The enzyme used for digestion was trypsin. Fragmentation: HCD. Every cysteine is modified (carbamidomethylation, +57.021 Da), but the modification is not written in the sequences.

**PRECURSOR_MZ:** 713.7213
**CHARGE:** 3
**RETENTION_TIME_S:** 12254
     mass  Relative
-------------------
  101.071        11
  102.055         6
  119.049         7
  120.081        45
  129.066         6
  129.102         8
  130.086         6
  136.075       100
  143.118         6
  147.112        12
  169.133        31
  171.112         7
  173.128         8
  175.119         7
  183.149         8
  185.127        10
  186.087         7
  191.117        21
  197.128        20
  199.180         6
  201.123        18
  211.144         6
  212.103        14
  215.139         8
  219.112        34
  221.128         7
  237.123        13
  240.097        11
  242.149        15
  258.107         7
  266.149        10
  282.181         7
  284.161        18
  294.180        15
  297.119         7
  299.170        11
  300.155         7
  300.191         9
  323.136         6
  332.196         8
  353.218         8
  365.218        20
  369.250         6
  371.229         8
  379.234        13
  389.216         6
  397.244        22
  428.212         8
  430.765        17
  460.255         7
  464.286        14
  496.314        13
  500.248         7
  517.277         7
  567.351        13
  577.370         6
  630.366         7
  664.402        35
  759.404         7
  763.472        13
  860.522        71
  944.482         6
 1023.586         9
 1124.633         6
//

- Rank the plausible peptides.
  FALQGLEQGATYPVSLVAFK (0.99)

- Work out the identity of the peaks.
  101.071 = imm Q; 102.055 = imm E; 120.081 = imm F; 129.066 = int GA; 129.102 = y1-H2O; 130.086 = y1-NH3; 136.075 = imm Y; 143.118 = int GL-CO; 147.112 = y1; 169.133 = int PV-CO; 171.112 = int GL; 173.128 = int SL-CO; 185.127 = int AL; 186.087 = int QG; 191.117 = a2; 197.128 = int PV; 201.123 = int SL; 219.112 = b2; 240.097 = int EQ-H2O; 242.149 = int LQ; 258.107 = int EQ; 266.149 = int PVS-H2O; 282.181 = int VSL-H2O; 284.161 = int PVS; 294.180 = y2; 299.170 = int LQG; 300.155 = int GLE; 300.191 = int VSL; 332.196 = b3; 365.218 = y3; 371.229 = int SLVA; 397.244 = int PVSL; 428.212 = int QGLE; 430.765 = y8²⁺; 460.255 = b4; 464.286 = y4; 496.314 = int PVSLV; 500.248 = b5-NH3; 517.277 = b5; 567.351 = int PVSLVA; 577.370 = y5; 630.366 = b6; 664.402 = y6; 759.404 = b7; 763.472 = y7; 860.522 = y8; 944.482 = b9; 1023.586 = y9; 1124.633 = y10

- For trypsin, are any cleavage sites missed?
  No site was missed.

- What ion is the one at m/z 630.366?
  Identity of m/z 630.366: b6 - the first 6 residues (FALQGL), charge 1+.

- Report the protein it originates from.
  Tenascin-N (TNN, Q9UQP3), residues 1026 to 1045.

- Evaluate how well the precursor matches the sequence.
  The error is +0.4 ppm, given a calculated m/z of 713.7210.